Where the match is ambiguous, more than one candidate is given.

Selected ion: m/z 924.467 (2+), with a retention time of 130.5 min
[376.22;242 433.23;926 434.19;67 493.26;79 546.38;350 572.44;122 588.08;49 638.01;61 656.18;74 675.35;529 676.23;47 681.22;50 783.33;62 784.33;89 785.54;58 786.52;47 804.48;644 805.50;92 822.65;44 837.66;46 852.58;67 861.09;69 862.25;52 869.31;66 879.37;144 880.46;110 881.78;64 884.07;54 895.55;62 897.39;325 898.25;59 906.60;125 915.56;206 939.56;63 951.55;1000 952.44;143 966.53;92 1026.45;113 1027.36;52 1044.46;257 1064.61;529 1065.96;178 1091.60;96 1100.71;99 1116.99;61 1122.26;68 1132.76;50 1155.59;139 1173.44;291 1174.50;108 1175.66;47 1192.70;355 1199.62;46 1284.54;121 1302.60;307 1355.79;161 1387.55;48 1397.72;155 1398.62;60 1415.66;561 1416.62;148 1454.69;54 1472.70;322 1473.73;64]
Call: FTDEYQLFEELGK[TMT6plex]
Probability: 99%
Chemical formula: C83[13C]4H127N16[15N]O27
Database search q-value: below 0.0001
Protein match: Calcium/calmodulin-dependent protein kinase type II subunit delta (CAMK2D, Q13557)
Measured neutral mass: 1846.919 Da
Stretches of unproven order: F1-E4
Peak identities: 376.22 (y1); 433.23 (y2); 546.38 (y3); 675.35 (y4); 804.48 (y5); 951.55 (y6); 1064.61 (y7); 1192.70 (y8); 1355.79 (y9); 493.26 (b4); 656.18 (b5); 784.33 (b6); 897.39 (b7); 1044.46 (b8); 1173.44 (b9); 1302.60 (b10); 1415.66 (b11); 1472.70 (b12); 879.37 (b7-H2O); 1026.45 (b8-H2O); 1155.59 (b9-H2O); 1284.54 (b10-H2O); 1397.72 (b11-H2O); 1454.69 (b12-H2O); 869.31 (a7); 1387.55 (a11); 915.56 (parent-H2O^2); 434.19 (y2+i); 676.23 (y4+i); 805.50 (y5+i); 898.25 (b7+i); 952.44 (y6+i); 1174.50 (b9+i); 1416.62 (b11+i); 1473.73 (b12+i)

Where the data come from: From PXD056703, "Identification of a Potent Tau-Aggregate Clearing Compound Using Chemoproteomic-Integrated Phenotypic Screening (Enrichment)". Sample organism: Homo sapiens. The sample: strain: SH-SY5Y; material: cell lysate; extract: streptavidin enrichment of probe-labelled proteins. Cleavage enzyme: trypsin. Instrument and fragmentation method: Orbitrap Fusion Lumos, CID. MS2 resolution: low (0.5 m/z tolerance).